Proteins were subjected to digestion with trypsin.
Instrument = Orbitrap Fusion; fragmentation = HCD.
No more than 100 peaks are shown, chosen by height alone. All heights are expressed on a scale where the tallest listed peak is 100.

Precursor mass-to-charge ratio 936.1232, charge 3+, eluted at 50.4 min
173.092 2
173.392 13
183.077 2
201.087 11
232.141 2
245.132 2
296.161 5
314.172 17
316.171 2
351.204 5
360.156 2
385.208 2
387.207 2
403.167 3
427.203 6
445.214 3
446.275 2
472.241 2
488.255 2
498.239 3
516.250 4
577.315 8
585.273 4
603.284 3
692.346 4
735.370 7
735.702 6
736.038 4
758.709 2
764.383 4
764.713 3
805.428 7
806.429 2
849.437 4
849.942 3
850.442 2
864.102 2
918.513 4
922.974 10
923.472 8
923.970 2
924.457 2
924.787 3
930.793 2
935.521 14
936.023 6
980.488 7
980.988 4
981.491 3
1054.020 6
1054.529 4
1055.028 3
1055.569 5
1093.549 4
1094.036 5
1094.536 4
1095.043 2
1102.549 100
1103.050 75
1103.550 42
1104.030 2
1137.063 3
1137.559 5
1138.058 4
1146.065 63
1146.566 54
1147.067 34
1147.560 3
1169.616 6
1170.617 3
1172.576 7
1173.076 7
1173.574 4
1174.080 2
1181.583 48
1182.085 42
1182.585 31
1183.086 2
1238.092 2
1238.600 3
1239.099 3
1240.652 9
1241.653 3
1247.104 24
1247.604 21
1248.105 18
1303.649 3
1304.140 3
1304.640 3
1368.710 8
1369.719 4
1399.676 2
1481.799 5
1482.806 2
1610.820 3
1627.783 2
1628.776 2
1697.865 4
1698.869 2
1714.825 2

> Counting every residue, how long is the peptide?
The peptide is 25 residues long.

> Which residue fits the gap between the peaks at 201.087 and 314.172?
The step is 113.085; leucine or isoleucine (L/I) has residue mass 113.084 and matches it.

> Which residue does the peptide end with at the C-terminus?
It is arginine (R).

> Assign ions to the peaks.
232.141 y_2; 446.275 y_4; 577.315 y_5; 692.346 y_6; 805.428 y_7; 918.513 y_8; 1055.569 y_9; 1169.616 y_10; 1240.652 y_11; 1368.710 y_12; 1481.799 y_13; 1697.865 y_15; 849.437 y_15++; 922.974 y_16++; 980.488 y_17++; 1054.020 y_18++; 1102.549 y_19++; 1146.065 y_20++; 1181.583 y_21++; 1247.104 y_22++; 1303.649 y_23++; 201.087 b_2; 314.172 b_3; 445.214 b_4; 516.250 b_5; 603.284 b_6; 1093.549 y_19-H2O++; 1094.036 y_19-NH3++; 1137.063 y_20-H2O++; 1137.559 y_20-NH3++; 1172.576 y_21-H2O++; 1238.092 y_22-H2O++; 183.077 b_2-H2O; 296.161 b_3-H2O; 427.203 b_4-H2O; 498.239 b_5-H2O; 585.273 b_6-H2O; 173.092 a_2; 488.255 a_5; 245.132 LM internal; 316.171 ALM internal; 360.156 PFD internal; 387.207 ALMA internal; 806.429 y_7 13C; 849.942 y_15++ 13C; 850.442 y_15++ 13C2; 923.472 y_16++ 13C; 923.970 y_16++ 13C2; 980.988 y_17++ 13C; 981.491 y_17++ 13C2; 1054.529 y_18++ 13C; 1055.028 y_18++ 13C2; 1094.536 y_19-NH3++ 13C; 1095.043 y_19-NH3++ 13C2; 1103.050 y_19++ 13C; 1103.550 y_19++ 13C2; 1138.058 y_20-NH3++ 13C; 1146.566 y_20++ 13C; 1147.067 y_20++ 13C2; 1147.560 y_20++ 13C3; 1170.617 y_10 13C; 1173.076 y_21-H2O++ 13C; 1173.574 y_21-H2O++ 13C2; 1174.080 y_21-H2O++ 13C3; 1182.085 y_21++ 13C; 1182.585 y_21++ 13C2; 1183.086 y_21++ 13C3; 1238.600 y_22-H2O++ 13C; 1239.099 y_22-H2O++ 13C2; 1241.653 y_11 13C; 1247.604 y_22++ 13C; 1248.105 y_22++ 13C2; 1304.140 y_23++ 13C; 1304.640 y_23++ 13C2; 1369.719 y_12 13C; 1482.806 y_13 13C; 1698.869 y_15 13C

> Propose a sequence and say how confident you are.
EALMASPFDFSELQANHILDMTLGR
Confidence: high

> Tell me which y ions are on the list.
y2, y4, y5, y6, y7, y8, y9, y10, y11, y12, y13, y15, y16, y17, y18, y19, y20, y21, y22 and y23.

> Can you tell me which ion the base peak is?
m/z 1102.549 is y_19++: the last 19 residues (PFDFSELQANHILDMTLGR), charge 2+.